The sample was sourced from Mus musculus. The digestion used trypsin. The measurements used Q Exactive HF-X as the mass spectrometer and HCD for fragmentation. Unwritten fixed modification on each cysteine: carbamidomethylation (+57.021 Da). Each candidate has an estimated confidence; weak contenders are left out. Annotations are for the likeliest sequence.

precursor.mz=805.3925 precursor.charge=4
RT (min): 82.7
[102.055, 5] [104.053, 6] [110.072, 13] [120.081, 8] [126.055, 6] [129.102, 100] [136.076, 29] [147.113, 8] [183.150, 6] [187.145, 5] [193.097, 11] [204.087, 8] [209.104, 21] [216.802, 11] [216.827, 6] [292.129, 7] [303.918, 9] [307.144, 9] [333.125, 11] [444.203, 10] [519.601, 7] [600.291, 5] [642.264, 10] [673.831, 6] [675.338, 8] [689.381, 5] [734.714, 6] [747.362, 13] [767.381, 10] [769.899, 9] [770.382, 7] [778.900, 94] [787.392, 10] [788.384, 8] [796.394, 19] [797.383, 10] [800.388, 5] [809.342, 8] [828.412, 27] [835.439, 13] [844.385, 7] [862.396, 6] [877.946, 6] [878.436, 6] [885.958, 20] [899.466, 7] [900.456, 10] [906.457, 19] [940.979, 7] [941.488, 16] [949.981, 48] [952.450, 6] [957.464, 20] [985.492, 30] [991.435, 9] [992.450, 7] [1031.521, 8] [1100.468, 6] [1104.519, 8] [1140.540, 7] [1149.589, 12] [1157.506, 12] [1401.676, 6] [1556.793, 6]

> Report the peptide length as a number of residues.
The peptide has 28 residues.

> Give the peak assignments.
102.055 immonium E | 110.072 immonium H | 120.081 immonium F | 129.102 y1-H2O | 136.076 immonium Y | 147.113 y1 | 193.097 a2 | 292.129 internal-YQ | 307.144 y2 | 444.203 y3 | 519.601 y13+++ | 600.291 y5 | 673.831 y11++ | 747.362 y6 | 769.899 y13-H2O++ | 770.382 y13-NH3++ | 778.900 y13++ | 835.439 y14++ | 844.385 b8 | 862.396 y7 | 885.958 y15++ | 940.979 y16-H2O++ | 941.488 y16-NH3++ | 957.464 y25+++ | 991.435 y8 | 1031.521 y17++ | 1104.519 y9 | 1157.506 b11 | 1556.793 y13

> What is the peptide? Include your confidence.
GYKPPDEGPSEYQTIPLNKIEDFGVHCK
Reliability: 0.99
Runners-up: none

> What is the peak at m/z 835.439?
m/z 835.439 corresponds to y14++, i.e. the last 14 residues (IPLNKIEDFGVHCK), charge 2+.